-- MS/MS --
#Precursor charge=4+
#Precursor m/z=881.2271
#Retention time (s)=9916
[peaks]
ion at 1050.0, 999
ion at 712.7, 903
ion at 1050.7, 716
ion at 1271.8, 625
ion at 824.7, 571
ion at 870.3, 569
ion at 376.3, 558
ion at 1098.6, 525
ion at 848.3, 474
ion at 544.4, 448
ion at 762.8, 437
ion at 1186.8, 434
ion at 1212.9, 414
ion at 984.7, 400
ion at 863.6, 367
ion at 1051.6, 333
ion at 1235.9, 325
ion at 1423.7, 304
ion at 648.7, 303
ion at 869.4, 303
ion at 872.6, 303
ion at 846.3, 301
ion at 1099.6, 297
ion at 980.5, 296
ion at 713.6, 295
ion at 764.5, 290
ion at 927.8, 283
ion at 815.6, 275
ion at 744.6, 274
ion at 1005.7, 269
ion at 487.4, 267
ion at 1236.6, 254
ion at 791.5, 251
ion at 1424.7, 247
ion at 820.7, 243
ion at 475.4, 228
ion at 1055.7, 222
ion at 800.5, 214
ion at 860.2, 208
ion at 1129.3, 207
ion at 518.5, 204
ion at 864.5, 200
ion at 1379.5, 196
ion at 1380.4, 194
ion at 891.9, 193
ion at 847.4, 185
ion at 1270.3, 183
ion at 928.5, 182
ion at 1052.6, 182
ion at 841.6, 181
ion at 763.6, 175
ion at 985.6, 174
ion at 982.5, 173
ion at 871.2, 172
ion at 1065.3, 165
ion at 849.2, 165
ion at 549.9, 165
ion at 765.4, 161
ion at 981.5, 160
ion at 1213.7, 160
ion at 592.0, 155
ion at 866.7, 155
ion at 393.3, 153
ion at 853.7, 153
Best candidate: [+229.1629]-IEEAQLANPDIPLGPAENFLMTLASIGGLAAR, probability 90%
Modified residues: a TMT 6/10/11-plex tag on the N-terminus | Elemental formula: C154[13C]4H258N39[15N]O48S | Monoisotopic mass: 3520.8802 Da | Explained intensity: 25% | Backbone bonds with an ion: 8 of 31 | Taxon: Homo sapiens | Neutral mass: 3520.879 Da | Residues the ladder does not order: I1-Q5, L6-A7, P9-I11, P12-L23, S25-I26, G28-R32
Annotated peaks: 1050.0 -> y21²⁺, 1098.6 -> b8, 544.4 -> y6, 1212.9 -> y24²⁺, 984.7 -> b7, 1423.7 -> b11, 1099.6 -> b8 isotope, 815.6 -> y9, 744.6 -> y8, 487.4 -> y5, 1424.7 -> b11 isotope, 800.5 -> b5, 985.6 -> b7 isotope

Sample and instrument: The sample derives from Homo sapiens. Protein cleavage by trypsin. The fragmentation method was CID, and the measurements were made on Orbitrap Fusion Lumos. MS2 resolution: low (0.5 m/z tolerance).